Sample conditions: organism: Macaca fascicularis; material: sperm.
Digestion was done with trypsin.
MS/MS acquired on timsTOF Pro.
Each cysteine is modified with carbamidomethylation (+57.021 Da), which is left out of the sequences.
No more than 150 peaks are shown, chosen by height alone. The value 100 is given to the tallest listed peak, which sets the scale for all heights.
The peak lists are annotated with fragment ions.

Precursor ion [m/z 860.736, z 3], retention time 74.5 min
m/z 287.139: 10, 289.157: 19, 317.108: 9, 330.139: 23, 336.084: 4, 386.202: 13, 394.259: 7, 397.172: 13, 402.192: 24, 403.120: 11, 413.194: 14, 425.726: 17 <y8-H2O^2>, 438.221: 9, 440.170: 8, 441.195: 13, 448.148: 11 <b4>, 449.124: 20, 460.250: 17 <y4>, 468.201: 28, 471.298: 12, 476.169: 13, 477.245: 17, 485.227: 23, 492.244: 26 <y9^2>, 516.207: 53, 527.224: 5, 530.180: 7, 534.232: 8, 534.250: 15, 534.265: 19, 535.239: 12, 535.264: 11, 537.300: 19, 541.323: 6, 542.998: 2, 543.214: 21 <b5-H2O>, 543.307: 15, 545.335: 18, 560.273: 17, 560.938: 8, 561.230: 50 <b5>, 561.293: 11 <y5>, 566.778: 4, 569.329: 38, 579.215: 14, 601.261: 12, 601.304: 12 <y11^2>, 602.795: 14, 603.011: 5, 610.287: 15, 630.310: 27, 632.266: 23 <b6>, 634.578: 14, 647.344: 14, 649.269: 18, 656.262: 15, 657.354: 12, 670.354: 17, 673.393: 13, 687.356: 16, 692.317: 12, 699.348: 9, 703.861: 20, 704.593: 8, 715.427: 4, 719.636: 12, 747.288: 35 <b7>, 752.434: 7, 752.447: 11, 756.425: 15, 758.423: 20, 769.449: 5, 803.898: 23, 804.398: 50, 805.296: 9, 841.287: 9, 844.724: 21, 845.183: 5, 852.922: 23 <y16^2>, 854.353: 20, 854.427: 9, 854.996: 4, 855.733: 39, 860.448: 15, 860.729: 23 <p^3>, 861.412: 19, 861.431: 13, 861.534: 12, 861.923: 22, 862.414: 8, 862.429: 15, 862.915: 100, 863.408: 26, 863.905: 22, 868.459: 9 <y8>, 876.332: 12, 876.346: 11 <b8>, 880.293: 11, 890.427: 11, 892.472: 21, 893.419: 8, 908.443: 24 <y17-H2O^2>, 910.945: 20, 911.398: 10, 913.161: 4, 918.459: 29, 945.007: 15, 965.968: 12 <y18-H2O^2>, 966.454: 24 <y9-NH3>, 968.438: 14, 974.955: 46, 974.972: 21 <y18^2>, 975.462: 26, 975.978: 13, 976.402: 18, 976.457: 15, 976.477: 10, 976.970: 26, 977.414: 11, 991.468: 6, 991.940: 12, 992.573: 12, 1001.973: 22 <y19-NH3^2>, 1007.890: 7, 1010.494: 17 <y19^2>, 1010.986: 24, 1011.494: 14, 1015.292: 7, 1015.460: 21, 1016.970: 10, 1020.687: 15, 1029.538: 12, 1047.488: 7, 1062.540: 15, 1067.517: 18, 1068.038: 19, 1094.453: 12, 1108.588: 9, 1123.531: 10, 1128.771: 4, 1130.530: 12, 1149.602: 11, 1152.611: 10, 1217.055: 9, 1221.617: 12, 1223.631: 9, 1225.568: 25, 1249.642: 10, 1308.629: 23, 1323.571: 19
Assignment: MSDNLADEVYALGAFDGLHTVEGR 0.90
Modifications: none
Calculated monoisotopic mass: 2579.1962 Da
Intensity explained: 17%
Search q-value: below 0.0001
Neutral mass: 2579.186 Da
Order taken from the database: M1-N4, V9-G13, A14-F15, G17-H19, V21-R24